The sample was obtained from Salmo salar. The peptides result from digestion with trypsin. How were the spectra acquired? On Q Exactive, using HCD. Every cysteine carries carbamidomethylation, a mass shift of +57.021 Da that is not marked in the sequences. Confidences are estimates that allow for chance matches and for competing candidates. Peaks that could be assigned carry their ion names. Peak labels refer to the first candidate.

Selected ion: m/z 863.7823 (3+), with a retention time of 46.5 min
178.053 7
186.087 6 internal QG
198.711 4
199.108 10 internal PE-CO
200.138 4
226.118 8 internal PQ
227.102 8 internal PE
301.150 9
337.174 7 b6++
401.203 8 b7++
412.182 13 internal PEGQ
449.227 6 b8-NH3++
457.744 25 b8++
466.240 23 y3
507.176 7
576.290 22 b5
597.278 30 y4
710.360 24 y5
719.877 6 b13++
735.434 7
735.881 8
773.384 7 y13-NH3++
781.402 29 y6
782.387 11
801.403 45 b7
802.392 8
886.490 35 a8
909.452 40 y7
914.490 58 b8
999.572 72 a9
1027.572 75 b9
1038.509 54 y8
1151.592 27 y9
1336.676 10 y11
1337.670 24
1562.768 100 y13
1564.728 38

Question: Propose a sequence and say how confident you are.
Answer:
  FRSQGPQLIPEGQLEQALMYQR - 99%

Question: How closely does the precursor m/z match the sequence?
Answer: The calculated m/z comes out at 863.7796, for an error of +3.1 ppm.

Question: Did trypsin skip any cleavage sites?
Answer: Yes; the enzyme missed 1, after R2.

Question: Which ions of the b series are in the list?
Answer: b5, b6, b7, b8, b9 and b13.